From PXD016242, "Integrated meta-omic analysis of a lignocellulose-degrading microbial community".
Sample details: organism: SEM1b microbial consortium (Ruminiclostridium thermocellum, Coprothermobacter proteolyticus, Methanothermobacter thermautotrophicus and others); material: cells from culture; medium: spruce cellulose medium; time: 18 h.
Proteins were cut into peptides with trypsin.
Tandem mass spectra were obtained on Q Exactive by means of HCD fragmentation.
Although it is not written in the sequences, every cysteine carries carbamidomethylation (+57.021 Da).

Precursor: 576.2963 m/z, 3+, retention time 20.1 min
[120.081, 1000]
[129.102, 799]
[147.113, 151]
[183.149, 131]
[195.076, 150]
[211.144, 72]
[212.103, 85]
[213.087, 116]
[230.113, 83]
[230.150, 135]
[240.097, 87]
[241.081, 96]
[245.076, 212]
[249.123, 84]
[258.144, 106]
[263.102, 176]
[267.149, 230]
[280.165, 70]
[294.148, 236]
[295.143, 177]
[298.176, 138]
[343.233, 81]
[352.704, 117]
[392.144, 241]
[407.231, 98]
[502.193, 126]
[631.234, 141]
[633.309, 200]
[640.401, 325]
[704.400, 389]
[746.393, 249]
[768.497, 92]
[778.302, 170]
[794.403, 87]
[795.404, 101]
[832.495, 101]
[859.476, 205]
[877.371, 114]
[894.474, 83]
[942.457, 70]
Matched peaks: 147.113 y1 +K, 294.148 y2 +M(+15.99), 407.231 y3 +I, 704.400 y6 +PTV, 352.704 y6^2, 832.495 y7 +K, 129.102 y1-18, 230.150 y2-64, 343.233 y3-64, 640.401 y6-64, 768.497 y7-64, 240.097 b2-18, 241.081 b2-17, 502.193 b4-18, 631.234 b5-18, 778.302 b6-18, 877.371 b7-18, 230.113 a2, 280.165 int PTV-18, 298.176 int PTV, 392.144 int EFD, 120.081 imm. F
What it could be: {"QEFDEFVKPTVIM(+15.99)K": "90%"}
Formula: C79H123N17O24S | Monoisotopic mass: 1725.8648 Da | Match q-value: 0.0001 | Protein: 2,3-bisphosphoglycerate-independent phosphoglycerate mutase (gpmI, A3DBQ2) | Organism: Acetivibrio thermocellus